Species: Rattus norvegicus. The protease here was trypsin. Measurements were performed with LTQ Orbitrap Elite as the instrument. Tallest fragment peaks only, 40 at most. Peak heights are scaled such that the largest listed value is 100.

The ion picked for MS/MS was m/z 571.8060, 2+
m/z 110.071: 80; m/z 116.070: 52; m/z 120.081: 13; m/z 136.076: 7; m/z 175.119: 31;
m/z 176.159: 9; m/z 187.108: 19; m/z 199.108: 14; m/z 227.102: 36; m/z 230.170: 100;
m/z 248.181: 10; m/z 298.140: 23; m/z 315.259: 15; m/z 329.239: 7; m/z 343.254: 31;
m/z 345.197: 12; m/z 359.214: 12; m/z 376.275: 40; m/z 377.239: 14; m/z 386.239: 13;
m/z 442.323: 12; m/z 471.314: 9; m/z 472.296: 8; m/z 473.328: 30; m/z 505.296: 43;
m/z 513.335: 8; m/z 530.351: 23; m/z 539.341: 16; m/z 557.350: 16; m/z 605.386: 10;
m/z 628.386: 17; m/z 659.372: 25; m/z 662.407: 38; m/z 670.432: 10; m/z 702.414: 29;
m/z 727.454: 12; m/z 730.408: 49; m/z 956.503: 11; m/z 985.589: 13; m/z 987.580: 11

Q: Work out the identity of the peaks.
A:
y1 +P 116.070
y2 +A 187.108
b1 +(tmt)-F 377.239
b2 +Q 505.296
b4 +PG 659.372
b5 +A 730.408
b7 +PE 956.503
y3-H2O 298.140
a5 702.414
imm(F) 120.081
tag ion 230.170

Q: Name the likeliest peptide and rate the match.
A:
1) (tmt)-FQPGAPEAP, secure, 99%

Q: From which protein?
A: Mitogen-activated protein kinase 3 (Mapk3, P21708), residues 372 to 380.

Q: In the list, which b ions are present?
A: b1, b2, b4, b5 and b7.

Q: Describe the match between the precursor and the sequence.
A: Theoretical m/z 571.8058; mass error +0.3 ppm.

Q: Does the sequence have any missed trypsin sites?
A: No missed sites.